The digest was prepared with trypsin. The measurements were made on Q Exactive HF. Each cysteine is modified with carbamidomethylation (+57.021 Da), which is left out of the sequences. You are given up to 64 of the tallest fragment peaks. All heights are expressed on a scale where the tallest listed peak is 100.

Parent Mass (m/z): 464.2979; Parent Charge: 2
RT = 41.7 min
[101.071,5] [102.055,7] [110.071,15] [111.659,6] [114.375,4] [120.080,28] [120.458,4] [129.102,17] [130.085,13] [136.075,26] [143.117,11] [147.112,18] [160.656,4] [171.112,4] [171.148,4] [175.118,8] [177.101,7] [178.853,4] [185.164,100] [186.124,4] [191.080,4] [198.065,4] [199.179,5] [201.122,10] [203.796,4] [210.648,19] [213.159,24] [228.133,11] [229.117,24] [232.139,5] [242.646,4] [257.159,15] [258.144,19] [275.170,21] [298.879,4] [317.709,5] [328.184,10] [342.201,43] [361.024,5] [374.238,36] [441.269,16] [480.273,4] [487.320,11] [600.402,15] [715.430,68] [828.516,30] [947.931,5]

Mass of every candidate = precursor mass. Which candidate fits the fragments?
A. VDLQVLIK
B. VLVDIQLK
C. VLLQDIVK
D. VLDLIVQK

D, that is, VLDLIVQK.

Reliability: very strong
Interpreted peaks: 101.071 [imm(Q)] | 129.102 [y1-H2O+] | 130.085 [y1-NH3+] | 147.112 [y1+] | 185.164 [a2+] | 201.122 [internal LD-CO] | 213.159 [b2+] | 228.133 [internal VQ] | 229.117 [internal LD] | 257.159 [y2-H2O+] | 258.144 [y2-NH3+] | 275.170 [y2+] | 328.184 [b3+] | 342.201 [internal LDL] | 374.238 [y3+] | 441.269 [b4+] | 487.320 [y4+] | 600.402 [y5+] | 715.430 [y6+] | 828.516 [y7+]